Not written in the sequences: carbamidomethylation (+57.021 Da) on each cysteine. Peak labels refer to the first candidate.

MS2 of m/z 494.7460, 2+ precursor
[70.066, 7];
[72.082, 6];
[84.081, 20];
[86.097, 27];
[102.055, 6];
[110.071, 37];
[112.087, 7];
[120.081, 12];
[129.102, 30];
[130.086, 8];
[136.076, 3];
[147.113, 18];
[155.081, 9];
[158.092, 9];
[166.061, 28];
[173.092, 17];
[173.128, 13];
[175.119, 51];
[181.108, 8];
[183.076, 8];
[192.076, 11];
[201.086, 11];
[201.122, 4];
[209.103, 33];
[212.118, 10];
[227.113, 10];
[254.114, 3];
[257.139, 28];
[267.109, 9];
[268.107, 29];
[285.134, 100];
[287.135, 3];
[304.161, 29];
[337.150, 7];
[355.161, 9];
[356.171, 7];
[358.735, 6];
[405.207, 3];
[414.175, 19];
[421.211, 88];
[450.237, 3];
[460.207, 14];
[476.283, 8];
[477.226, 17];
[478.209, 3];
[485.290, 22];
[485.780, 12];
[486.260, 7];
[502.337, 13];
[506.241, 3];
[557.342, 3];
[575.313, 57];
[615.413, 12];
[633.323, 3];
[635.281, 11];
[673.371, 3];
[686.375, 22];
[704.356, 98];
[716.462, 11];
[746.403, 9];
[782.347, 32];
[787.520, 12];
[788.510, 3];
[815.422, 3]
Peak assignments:
m/z 175.119: y1 +R
m/z 304.161: y2 +E
m/z 405.207: y3 +T
m/z 575.313: y5 +GL
m/z 704.356: y6 +E
m/z 421.211: y7^2+ +H
m/z 285.134: b2 +FH
m/z 414.175: b3 +E
m/z 158.092: y1-NH3
m/z 287.135: y2-NH3
m/z 257.139: a2
m/z 267.109: internal HE
m/z 86.097: imm L/I
m/z 102.055: imm E
m/z 110.071: imm H
m/z 112.087: imm R-NH3
m/z 120.081: imm F
Interpretation: FHEGLTER, probability 99%
Calculated monoisotopic mass: 987.4774 Da
Precursor mass error: +0.1 ppm
Cleavages seen: 6 of 7
From protein: Alanine--glyoxylate aminotransferase (103316660, A0A7M7M6E8)
Residues: 299-306
Neutral mass: 987.477 Da
Likely also present: AHFEEAMR (2+, m/z 495.73): b2 209.103, b3 356.171, y4 506.241, y5 635.281, y6 782.347

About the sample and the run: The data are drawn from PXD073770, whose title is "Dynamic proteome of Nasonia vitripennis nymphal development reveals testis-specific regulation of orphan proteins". Derived from Nasonia vitripennis. Protease: trypsin. The mass spectrometer was Q Exactive HF.